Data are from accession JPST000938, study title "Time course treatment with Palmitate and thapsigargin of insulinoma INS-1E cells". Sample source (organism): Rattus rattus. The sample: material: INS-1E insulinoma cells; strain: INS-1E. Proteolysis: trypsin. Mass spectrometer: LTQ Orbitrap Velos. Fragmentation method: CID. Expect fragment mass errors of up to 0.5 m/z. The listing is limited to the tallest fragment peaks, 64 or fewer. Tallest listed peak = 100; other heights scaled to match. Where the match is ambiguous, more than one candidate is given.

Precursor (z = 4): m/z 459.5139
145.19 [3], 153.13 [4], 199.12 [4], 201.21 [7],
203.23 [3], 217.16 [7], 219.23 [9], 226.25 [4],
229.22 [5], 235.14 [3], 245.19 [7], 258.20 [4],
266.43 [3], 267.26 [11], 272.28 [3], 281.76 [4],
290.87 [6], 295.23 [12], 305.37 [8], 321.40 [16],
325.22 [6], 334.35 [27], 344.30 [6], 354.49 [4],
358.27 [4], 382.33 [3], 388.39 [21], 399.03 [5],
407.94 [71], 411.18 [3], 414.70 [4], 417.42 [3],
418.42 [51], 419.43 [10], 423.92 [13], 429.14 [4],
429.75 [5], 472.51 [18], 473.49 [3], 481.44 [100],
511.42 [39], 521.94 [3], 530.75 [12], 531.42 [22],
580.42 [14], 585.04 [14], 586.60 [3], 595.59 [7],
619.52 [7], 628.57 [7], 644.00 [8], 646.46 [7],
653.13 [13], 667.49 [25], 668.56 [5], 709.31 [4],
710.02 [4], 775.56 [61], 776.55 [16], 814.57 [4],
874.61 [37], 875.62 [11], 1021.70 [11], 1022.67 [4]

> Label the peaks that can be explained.
mz,ion
226.25,y1(2+) +K[iTRAQ8plex]
580.42,y2 +E
290.87,y2(2+)
667.49,y3 +S
334.35,y3(2+)
814.57,y4 +F
407.94,y4(2+)
481.44,y5(2+) +F
530.75,y6(2+) +V
595.59,y7(2+) +E
653.13,y8(2+) +D
418.42,b1 +[iTRAQ8plex]-L
646.46,b3 +LD
775.56,b4 +E
388.39,b4(2+)
874.61,b5 +V
1021.70,b6 +F
511.42,b6(2+)
585.04,b7(2+) +F
472.51,y5-18(2+)
419.43,b1 iso1
668.56,y3 iso1
776.55,b4 iso1
875.62,b5 iso1
1022.67,b6 iso1

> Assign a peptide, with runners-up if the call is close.
[iTRAQ8plex]-LLDEVFFSEK[iTRAQ8plex] 99%